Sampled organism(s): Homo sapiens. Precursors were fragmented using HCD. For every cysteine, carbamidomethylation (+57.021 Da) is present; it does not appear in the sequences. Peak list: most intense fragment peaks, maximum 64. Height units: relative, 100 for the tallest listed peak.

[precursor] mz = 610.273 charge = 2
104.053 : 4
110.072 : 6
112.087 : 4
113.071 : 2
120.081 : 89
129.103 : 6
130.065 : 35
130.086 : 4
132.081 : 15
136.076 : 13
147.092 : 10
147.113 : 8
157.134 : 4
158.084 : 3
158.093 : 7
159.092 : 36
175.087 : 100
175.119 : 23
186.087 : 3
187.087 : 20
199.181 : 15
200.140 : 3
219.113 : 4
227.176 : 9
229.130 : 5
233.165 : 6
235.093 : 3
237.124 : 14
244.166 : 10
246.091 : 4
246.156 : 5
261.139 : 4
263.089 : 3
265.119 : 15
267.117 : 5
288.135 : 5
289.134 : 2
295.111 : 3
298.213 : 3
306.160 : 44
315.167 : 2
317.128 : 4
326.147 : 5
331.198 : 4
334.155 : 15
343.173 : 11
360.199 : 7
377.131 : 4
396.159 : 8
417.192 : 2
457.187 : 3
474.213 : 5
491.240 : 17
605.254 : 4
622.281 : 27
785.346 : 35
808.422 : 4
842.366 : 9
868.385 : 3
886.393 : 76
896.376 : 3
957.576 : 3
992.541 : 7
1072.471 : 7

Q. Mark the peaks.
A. 175.119 = y1; 246.156 = y2; 360.199 = y3; 491.240 = y4; 622.281 = y5; 785.346 = y6; 886.393 = y7; 1072.471 = y8; 334.155 = b2; 158.093 = y1-NH3; 229.130 = y2-NH3; 343.173 = y3-NH3; 474.213 = y4-NH3; 605.254 = y5-NH3; 868.385 = y7-H2O; 417.192 = b3-H2O; 306.160 = a2; 186.087 = int(NA); 235.093 = int(MM-CO); 237.124 = int(TY-CO); 246.091 = int(MN); 263.089 = int(MM); 265.119 = int(TY); 267.117 = int(YM-CO); 288.135 = int(WT); 295.111 = int(YM); 317.128 = int(MNA); 377.131 = int(MMN); 396.159 = int(TYM); 104.053 = immonium M; 112.087 = immonium R-NH3; 120.081 = immonium F; 136.076 = immonium Y; 159.092 = immonium W

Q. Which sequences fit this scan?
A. FWTYMMNAR 0.99

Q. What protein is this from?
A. DNA repair nuclease/redox regulator APEX1 (APEX1, P27695), residues 266 to 274.

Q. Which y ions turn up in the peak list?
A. y1, y2, y3, y4, y5, y6, y7 and y8.

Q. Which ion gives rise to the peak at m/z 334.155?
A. That peak, m/z 334.155, is b2: the first 2 residues (FW), charge 1+.

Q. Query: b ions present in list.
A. b2.